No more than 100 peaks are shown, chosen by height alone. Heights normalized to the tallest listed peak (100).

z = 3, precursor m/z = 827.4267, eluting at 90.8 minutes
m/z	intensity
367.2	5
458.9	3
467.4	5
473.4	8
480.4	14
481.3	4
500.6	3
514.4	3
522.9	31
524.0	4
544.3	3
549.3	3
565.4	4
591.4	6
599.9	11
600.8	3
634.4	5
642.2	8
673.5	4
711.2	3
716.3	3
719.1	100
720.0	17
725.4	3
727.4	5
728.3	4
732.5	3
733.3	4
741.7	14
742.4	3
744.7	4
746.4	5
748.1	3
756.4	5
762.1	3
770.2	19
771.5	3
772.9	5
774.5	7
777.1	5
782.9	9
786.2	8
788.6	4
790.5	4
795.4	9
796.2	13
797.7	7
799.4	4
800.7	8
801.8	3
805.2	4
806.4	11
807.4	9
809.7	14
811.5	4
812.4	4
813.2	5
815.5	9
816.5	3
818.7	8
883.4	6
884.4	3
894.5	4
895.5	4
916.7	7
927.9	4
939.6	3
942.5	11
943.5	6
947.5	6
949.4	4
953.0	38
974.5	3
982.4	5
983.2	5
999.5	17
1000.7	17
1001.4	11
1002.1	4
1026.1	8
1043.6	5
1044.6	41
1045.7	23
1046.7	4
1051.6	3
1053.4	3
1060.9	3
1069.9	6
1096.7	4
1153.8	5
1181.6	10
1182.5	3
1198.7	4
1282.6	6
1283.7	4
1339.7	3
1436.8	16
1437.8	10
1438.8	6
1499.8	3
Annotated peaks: 719.1 (y14++), 1044.6 (b8), 522.9 (b8++), 1045.7 (b8 13C), 770.2 (b13++), 999.5 (y10), 1436.8 (y14), 480.4 (b2), 741.7 (b12++), 809.7 (b14-H2O++), 942.5 (y9), 599.9 (b10++), 1001.4 (y20++), 1437.8 (y14 13C), 782.9 (y15++), 1026.1 (b18++), 916.7 (b7), 634.4 (b4), 1153.8 (b21++), 1198.7 (b10), 481.3 (b2 13C), 788.6 (b6), 1339.7 (y13)
Hits:
#1 [+229.1629]-HLPGPGQQPGPWGPEQASSPAR (0.99)
Organism: Homo sapiens
Precursor neutral mass: 2479.258 Da
Residues the ladder does not order: H1-L2, P3-G4, P5-G6, P11-W12, P14-S18, S19-A21

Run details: In terms of species, the sample is from Homo sapiens. Proximity-labeling proteomics compared the interaction partners of the closely related G protein subunits Gαi1 and Gαi2 to explain why Gαi1 engages targets such as PDZ-RhoGEF more strongly. Labeled proteins were digested on bead, multiplexed with TMT 11-plex and fractionated, so each run mixes all conditions. The digesting enzyme was trypsin. The fragmentation method was CID, and the measurements were made on Orbitrap Fusion. Low-resolution MS/MS; allow 0.5 m/z on fragment masses.